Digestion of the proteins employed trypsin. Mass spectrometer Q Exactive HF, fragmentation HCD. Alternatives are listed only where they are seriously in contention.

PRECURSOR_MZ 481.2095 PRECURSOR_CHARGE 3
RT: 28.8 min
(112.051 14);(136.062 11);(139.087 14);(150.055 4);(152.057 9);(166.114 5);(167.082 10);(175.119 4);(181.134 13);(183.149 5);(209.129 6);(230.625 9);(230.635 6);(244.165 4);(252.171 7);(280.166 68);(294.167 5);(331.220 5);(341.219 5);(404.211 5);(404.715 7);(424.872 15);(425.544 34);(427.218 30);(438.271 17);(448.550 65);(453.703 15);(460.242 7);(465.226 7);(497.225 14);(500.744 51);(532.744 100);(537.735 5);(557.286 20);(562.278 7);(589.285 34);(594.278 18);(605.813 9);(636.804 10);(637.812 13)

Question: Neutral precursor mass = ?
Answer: The m/z less the proton mass (1.00728), all multiplied by 3, is 1440.607 Da.

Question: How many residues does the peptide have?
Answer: Its length is 11 residues.

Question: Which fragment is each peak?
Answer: y1 (175.119) | y2 (331.220) | y2²⁺ (166.114) | y3²⁺ (230.635) | y7²⁺ (497.225) | y8²⁺ (532.744) | y9²⁺ (589.285) | y10²⁺ (637.812) | y10³⁺ (425.544) | y7-CH4SO²⁺ (465.226) | y8-CH4SO²⁺ (500.744) | y9-CH4SO²⁺ (557.286) | y10-CH4SO²⁺ (605.813) | b2-H3PO4 (167.082) | b3-H3PO4 (280.166) | prec-H3PO4³⁺ (448.550)

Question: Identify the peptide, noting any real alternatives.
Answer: S[Phospho]PLAQM[Oxidation]EEERR, 99%